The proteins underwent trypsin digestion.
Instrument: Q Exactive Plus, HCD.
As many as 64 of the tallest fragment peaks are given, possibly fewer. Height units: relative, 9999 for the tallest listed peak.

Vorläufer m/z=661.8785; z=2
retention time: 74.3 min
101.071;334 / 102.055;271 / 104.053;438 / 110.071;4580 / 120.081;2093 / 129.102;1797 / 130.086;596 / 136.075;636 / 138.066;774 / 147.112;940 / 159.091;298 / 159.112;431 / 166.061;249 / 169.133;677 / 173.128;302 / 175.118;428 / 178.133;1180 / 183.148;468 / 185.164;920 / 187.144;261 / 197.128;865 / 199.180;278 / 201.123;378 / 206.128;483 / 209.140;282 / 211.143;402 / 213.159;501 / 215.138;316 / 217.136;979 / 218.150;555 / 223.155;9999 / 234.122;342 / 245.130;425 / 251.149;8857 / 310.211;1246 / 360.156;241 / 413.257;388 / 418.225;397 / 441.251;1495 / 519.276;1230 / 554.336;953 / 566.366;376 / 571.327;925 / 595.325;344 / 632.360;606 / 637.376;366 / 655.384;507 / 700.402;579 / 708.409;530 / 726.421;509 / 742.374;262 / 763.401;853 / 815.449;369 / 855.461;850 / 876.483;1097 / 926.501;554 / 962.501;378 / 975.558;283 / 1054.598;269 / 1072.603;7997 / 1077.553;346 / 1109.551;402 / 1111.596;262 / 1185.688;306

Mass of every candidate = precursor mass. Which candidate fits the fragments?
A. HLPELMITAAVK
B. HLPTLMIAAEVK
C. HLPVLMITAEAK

(C)
The number of matched b and y ions is 5 for A, 5 for B and 11 for C.

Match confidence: 99%
Annotation: {"223.16": "a2", "251.15": "b2", "1072.60": "y10", "110.07": "immonium H", "129.10": "y1-H2O", "441.25": "internal-PVLM", "310.21": "internal-LPV", "519.28": "y5", "876.48": "y8", "217.14": "internal-LM-CO", "554.34": "internal-PVLMI", "147.11": "y1", "185.16": "internal-VL-CO", "197.13": "internal-PV", "763.40": "y7", "169.13": "internal-PV-CO", "632.36": "y6", "130.09": "y1-NH3", "218.15": "y2", "655.38": "internal-PVLMIT", "213.16": "internal-VL", "183.15": "internal-LP-CO", "104.05": "immonium M", "245.13": "internal-LM", "211.14": "internal-LP", "418.23": "y4", "201.12": "y2-NH3", "215.14": "internal-IT", "1185.69": "y11", "975.56": "y9", "102.06": "immonium E", "1054.60": "y10-H2O", "187.14": "internal-IT-CO"}